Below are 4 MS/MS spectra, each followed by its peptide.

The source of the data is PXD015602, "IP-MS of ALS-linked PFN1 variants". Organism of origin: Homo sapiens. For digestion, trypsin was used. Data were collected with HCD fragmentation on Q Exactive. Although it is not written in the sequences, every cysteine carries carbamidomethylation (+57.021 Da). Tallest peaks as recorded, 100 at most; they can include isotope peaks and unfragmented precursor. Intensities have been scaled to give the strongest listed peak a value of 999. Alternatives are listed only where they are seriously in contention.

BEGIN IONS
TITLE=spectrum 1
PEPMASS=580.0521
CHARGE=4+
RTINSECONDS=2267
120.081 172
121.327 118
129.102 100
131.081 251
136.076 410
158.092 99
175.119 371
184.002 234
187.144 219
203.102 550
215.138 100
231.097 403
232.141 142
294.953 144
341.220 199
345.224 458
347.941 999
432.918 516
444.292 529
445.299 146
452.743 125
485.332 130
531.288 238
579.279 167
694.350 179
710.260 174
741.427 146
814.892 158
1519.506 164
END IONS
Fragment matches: a_2 (203.102); y_4 (444.292); y_3 (345.224); Imm-Y (136.076); b_2 (231.097); y_1 (175.119); y_7-CH4SO (741.427); y_4 13C (445.299); y_2 (232.141); y_8²⁺ (452.743); y_1-NH3 (158.092)
Proposed peptide: TEQYVELHKGEVVDVM(+15.99)VIGR
Confidence in the match: very likely, 90%

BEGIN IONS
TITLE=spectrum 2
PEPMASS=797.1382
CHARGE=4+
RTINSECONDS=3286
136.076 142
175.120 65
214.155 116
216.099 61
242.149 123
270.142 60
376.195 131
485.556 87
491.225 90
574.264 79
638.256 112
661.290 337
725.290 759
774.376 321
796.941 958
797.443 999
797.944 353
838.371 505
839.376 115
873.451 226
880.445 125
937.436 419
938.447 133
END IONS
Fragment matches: y_6 (725.290); y_7 (838.371); y_8 (937.436); y_6-CH4SO (661.290); y_7-CH4SO (774.376); Imm-Y (136.076); y_8 13C (938.447); y_3 (376.195); b_14²⁺ (880.445); b_2 (242.149); a_2 (214.155); y_7 13C (839.376); y_5 (638.256); y_4 (491.225); y_1 (175.120); internal QS (216.099)
Proposed peptide: QLYEEEIRELQSQISDTSVVLSM(+15.99)DNSR
Confidence in the match: very likely, 90%

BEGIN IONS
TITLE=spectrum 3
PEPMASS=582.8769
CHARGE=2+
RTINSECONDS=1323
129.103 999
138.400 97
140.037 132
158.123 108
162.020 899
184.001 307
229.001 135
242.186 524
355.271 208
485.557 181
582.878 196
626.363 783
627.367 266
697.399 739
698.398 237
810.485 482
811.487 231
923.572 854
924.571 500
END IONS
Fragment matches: y_1-H2O (129.103); y_8 (923.572); y_5 (626.363); y_6 (697.399); b_2 (242.186); y_8 13C (924.571); y_7 (810.485); y_5 13C (627.367); y_6 13C (698.398); y_7 13C (811.487); b_3 (355.271); parent²⁺ (582.878)
Proposed peptide: IKIIAPPERK
Confidence in the match: very likely, 90%

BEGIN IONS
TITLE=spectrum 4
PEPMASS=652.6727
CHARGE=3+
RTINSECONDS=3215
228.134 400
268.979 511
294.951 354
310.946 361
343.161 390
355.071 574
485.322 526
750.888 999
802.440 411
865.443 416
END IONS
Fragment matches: y_13²⁺ (750.888); y_7 (802.440); b_2 (228.134); b_3 (343.161)
Proposed peptide: LNDLEEALQQAKEDLAR
Confidence in the match: very likely, 90%